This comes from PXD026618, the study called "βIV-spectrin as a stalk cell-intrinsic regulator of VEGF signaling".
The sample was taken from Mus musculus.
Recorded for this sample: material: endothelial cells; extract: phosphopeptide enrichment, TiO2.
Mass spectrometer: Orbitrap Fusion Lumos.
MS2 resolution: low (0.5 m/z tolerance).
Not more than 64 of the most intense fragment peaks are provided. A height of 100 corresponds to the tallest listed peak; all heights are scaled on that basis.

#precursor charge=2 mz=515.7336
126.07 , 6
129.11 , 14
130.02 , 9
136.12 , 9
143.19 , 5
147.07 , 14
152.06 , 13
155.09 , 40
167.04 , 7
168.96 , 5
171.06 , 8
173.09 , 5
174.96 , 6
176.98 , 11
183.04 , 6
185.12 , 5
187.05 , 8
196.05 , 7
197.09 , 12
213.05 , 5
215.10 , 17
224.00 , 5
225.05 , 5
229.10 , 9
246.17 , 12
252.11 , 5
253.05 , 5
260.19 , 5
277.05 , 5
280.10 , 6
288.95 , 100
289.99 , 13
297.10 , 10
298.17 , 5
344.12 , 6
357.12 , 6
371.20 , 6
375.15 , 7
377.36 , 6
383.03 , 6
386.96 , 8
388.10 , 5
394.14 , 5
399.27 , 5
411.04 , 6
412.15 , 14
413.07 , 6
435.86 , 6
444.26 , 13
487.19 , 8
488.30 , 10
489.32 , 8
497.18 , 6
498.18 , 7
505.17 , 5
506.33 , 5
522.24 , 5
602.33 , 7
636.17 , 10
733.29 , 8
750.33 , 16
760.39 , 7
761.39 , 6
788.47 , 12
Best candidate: S[Phospho]INNFEVK
ID confidence: almost certain
Molecular formula: C42H68N11O17P
Mass error: -0.6 ppm
Matched intensity: 21%
Bond coverage: 6 of 7
Protein match: Caspase-3 (Casp3, P70677)
Residues: 12-19
Taxon: Mus musculus
Stretches of unproven order: S1-I2
Fragment assignments:
* 129.11 = y1-H2O
* 147.07 = y1
* 183.04 = b2-H3PO4
* 229.10 = y2-NH3
* 246.17 = y2
* 253.05 = a2
* 297.10 = b3-H3PO4
* 357.12 = y3-H2O
* 375.15 = y3
* 411.04 = b4-H3PO4
* 522.24 = y4
* 636.17 = y5
* 733.29 = y6-NH3
* 750.33 = y6